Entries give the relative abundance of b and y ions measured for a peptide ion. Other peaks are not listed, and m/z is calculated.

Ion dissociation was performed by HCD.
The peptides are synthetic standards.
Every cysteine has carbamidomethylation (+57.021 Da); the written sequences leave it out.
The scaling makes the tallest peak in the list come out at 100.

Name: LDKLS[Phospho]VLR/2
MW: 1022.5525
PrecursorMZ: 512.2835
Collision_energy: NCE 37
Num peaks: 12
175.119 100 y1
229.118 32 b2
288.203 35 y2
357.213 25 b3
387.271 52 y3
398.228 61 y6^2+
455.742 33 y7^2+
470.297 35 b4
554.270 37 y4
667.354 10 y5
795.449 24 y6
910.476 14 y7

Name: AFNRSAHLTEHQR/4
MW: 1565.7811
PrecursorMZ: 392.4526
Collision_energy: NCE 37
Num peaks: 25
175.119 47 y1
219.113 4 b2
220.622 20 y3^2+
245.132 1 b4^2+
303.178 48 y2
307.495 3 y7^3+
335.667 10 y5^2+
392.209 6 y6^2+
392.696 9 b7^2+
440.236 67 y3
449.238 1 b8^2+
450.232 3 y11^3+
460.738 3 y7^2+
489.257 6 b4
499.255 2 y12^3+
499.762 2 b9^2+
539.773 1 y9^2+
569.279 38 y4
576.289 38 b5
647.326 15 b6
670.327 100 y5
674.845 2 y11^2+
783.411 35 y6
920.470 2 y7
991.507 1 y8

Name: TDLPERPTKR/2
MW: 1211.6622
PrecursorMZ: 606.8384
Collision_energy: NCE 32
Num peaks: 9
175.119 15 y1
217.082 3 b2
329.211 4 y5^2+
330.166 1 b3
442.259 4 y7^2+
498.801 100 y8^2+
501.314 3 y4
712.362 2 b6
1038.558 8 b9

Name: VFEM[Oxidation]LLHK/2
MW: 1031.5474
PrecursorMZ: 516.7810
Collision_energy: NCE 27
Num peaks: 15
147.113 17 y1
247.144 43 b2
284.172 24 y2
376.187 6 b3
393.713 11 y6^2+
397.256 9 y3
467.247 89 y7^2+
510.340 9 y4
523.222 5 b4
636.306 6 b5
657.375 20 y5
749.390 5 b6
786.418 100 y6
886.449 11 b7
933.486 34 y7

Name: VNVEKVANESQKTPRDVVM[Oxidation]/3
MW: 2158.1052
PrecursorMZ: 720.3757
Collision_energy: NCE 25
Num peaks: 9
166.053 100 y1
214.119 25 b2
442.230 25 b4
714.378 100 b13^2+
859.449 25 y15^2+
923.970 50 y16^2+
973.504 25 y17^2+
997.537 50 b18^2+
1176.604 25 y10

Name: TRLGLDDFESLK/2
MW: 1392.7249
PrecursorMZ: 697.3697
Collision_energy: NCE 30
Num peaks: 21
147.113 68 y1
258.156 10 b2
260.197 34 y2
347.229 56 y3
371.240 2 b3
459.738 6 b8^2+
476.271 8 y4
524.259 14 b9^2+
541.346 6 b5
567.775 19 b10^2+
623.340 49 y5
656.373 46 b6
738.367 25 y6
771.400 100 b7
853.394 6 y7
918.468 28 b8
1023.499 13 y9
1047.510 65 b9
1134.543 75 b10
1136.583 24 y10
1247.627 58 b11

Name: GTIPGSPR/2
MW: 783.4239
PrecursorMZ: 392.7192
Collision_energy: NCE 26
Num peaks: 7
159.076 2 b2
257.143 67 y5^2+
313.685 3 y6^2+
359.204 2 y3
416.225 11 y4
513.278 100 y5
626.362 2 y6

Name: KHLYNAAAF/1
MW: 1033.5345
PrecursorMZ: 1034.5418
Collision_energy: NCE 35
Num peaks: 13
166.086 2 y1
237.123 6 y2
266.161 100 b2
308.160 2 y3
379.245 99 b3
493.241 2 y5
542.309 62 b4
656.352 29 b5
727.389 58 b6
769.388 3 y7
798.426 66 b7
869.463 52 b8
906.447 25 y8

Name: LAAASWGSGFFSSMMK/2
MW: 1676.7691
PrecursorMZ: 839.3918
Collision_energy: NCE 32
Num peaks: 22
147.113 7 y1
185.128 82 b2
256.166 82 b3
278.153 14 y2
327.203 12 b4
409.194 12 y3
414.235 6 b5
496.226 23 y4
583.258 32 y5
600.314 1 b6
632.778 2 y11^2+
676.294 1 y12^2+
730.326 26 y6
877.395 9 y7
934.416 26 y8
1021.448 29 y9
1078.470 100 y10
1264.549 42 y11
1351.581 43 y12
1422.618 14 y13
1493.655 8 y14
1564.692 2 y15

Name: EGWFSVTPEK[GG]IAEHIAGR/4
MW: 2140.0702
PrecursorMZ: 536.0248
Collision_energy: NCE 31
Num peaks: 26
175.119 2 y1
232.140 3 y2
277.164 4 y5^2+
303.178 9 y3
370.212 2 y9^3+
373.151 2 b3
377.204 3 y7^2+
416.262 6 y4
433.746 4 y8^2+
445.577 65 y11^3+
479.260 28 y12^3+
541.293 3 y14^3+
553.320 8 y5
554.815 9 y9^2+
590.316 5 y15^3+
607.251 1 b5
619.336 8 y10^2+
667.862 100 y11^2+
682.363 5 y6
718.386 38 y12^2+
753.400 9 y7
767.920 6 y13^2+
811.436 10 y14^2+
866.484 4 y8
884.971 3 y15^2+
1108.622 2 y9

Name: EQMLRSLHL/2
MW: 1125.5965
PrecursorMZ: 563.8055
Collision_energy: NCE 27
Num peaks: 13
132.102 22 y1
258.108 35 b2
269.161 49 y2
435.255 6 y7^2+
469.277 6 y4
498.258 100 b8^2+
499.284 19 y8^2+
625.378 12 y5
658.334 6 b5
738.462 15 y6
858.450 86 b7
869.503 46 y7
995.509 8 b8

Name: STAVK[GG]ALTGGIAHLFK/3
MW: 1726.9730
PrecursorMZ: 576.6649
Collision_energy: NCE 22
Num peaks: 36
147.113 3 y1
189.087 28 b2
260.124 8 b3
294.181 4 y2
308.184 1 y5^2+
359.193 9 b4
364.726 1 y6^2+
393.237 5 y7^2+
407.265 2 y3
421.748 10 y8^2+
443.753 5 b8^2+
472.272 19 y9^2+
500.775 1 b10^2+
528.814 5 y10^2+
544.324 7 y4
557.317 2 b11^2+
564.332 14 y11^2+
592.835 1 b12^2+
601.330 5 b5
615.361 11 y5
661.365 2 b13^2+
672.367 6 b6
685.401 42 y12^2+
717.907 3 b14^2+
728.445 2 y6
734.935 36 y13^2+
770.454 100 y14^2+
785.467 12 y7
791.441 5 b15^2+
820.978 2 y15^2+
842.488 17 y8
886.499 2 b8
943.536 12 y9
1000.542 3 b10
1056.620 1 y10
1127.657 2 y11

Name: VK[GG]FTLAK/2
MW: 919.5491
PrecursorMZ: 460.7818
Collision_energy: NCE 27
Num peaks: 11
147.113 34 y1
218.150 25 y2
331.234 9 y3
342.214 14 b2
411.248 19 y6^2+
489.282 5 b3
579.350 100 y5
590.330 5 b4
703.414 12 b5
774.451 12 b6
821.488 33 y6